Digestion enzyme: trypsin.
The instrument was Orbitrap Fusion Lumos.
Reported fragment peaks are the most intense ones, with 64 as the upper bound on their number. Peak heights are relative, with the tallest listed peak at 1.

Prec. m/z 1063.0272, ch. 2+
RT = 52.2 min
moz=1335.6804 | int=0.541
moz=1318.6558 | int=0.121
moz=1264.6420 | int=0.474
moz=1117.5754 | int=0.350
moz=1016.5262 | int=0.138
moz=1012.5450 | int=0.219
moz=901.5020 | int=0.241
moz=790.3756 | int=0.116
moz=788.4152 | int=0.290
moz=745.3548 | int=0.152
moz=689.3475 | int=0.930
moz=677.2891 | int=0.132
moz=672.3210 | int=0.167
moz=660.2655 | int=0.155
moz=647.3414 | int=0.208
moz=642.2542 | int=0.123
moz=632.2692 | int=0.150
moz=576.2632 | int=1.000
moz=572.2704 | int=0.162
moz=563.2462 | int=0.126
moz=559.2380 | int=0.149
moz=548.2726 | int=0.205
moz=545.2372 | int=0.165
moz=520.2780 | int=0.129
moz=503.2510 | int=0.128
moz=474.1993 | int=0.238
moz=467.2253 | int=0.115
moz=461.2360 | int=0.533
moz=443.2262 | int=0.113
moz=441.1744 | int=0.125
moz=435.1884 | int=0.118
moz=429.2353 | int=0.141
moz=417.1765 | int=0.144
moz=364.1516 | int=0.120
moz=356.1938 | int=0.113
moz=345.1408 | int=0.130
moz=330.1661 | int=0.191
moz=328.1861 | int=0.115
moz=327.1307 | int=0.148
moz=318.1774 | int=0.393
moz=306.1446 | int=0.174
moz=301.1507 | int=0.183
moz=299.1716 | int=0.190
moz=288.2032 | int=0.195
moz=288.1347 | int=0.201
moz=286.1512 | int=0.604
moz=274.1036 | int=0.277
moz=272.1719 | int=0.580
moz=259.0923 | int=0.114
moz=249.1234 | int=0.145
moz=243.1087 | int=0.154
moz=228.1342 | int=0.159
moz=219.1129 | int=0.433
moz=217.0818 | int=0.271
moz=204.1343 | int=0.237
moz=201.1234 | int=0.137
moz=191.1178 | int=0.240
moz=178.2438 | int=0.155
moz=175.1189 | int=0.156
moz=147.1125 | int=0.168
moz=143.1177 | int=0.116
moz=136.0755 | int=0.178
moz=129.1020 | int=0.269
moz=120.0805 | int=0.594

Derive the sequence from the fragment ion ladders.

With a charge of 2+, the precursor at m/z 1063.0272 amounts to 2124.040 Da as a neutral molecule.

From a start of water plus a proton (19.018), the y ions read from the C-terminal end:
y1 147.1125: +128.0947 = K
y2 204.1343: +57.0218 = G
y3 318.1774: +114.0431 = N
y4 461.2360: +143.0586 = E(+14.02)
y5 576.2632: +115.0272 = D
y6 689.3475: +113.0843 = L/I
y7 788.4152: +99.0677 = V
y8 901.5020: +113.0868 = L/I
y9 1016.5262: +115.0242 = D
y10 1117.5754: +101.0492 = T
y11 1264.6420: +147.0666 = F
y12 1335.6804: +71.0384 = A
What remains between the final y ion and the whole peptide (MH+)? 789.37 = a gap (residues unknown)

b ions: N-terminus first, starting mass one proton (1.007):
b2 219.1129: +218.1056 = a gap that may be A + F (this step gives no order)
b3 306.1446: +87.0317 = S
b4 435.1884: +129.0438 = E
b? 563.2462: +128.0578 = a gap that may be Q, or A + G (this step gives no order)
b? 677.2891: +114.0429 = N
b? 790.3756: +113.0865 = L/I

Result: [gap 218.1056]SE[gap 128.0578]NLAFTDLVLDE[+14.0157]NGK, incomplete where a mass is shown. I and L are not distinguished.

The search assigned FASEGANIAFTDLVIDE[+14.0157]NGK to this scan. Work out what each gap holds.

218.1056 Da is FA, whose residues add up to 218.106.
128.0578 Da is GA, whose residues add up to 128.059.
Total: 2124.038 Da calculated, 2124.040 Da from the precursor.

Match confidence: 90%
Ion assignments: 147.1125: y1+ | 204.1343: y2+ | 318.1774: y3+ | 461.2360: y4+ | 576.2632: y5+ | 689.3475: y6+ | 788.4152: y7+ | 901.5020: y8+ | 1016.5262: y9+ | 1117.5754: y10+ | 1264.6420: y11+ | 1335.6804: y12+ | 219.1129: b2+ | 306.1446: b3+ | 435.1884: b4+ | 563.2462: b6+ | 677.2891: b7+ | 790.3756: b8+ | 129.1020: y1-H2O+ | 301.1507: y3-NH3+ | 443.2262: y4-H2O+ | 559.2380: y5-NH3+ | 672.3210: y6-NH3+ | 1318.6558: y12-NH3+ | 288.1347: b3-H2O+ | 417.1765: b4-H2O+ | 474.1993: b5-H2O+ | 545.2372: b6-H2O+ | 660.2655: b7-NH3+ | 191.1178: a2+ | 217.0818: SE internal | 228.1342: NI internal | 243.1087: GAN internal | 249.1234: FT internal | 259.0923: DE[+14.0157] internal | 274.1036: SEG internal | 299.1716: ANI internal | 328.1861: DLV internal | 330.1661: TDL internal | 345.1408: ASEG internal | 356.1938: GANI internal | 364.1516: FTD internal | 429.2353: TDLV internal | 120.0805: Imm-F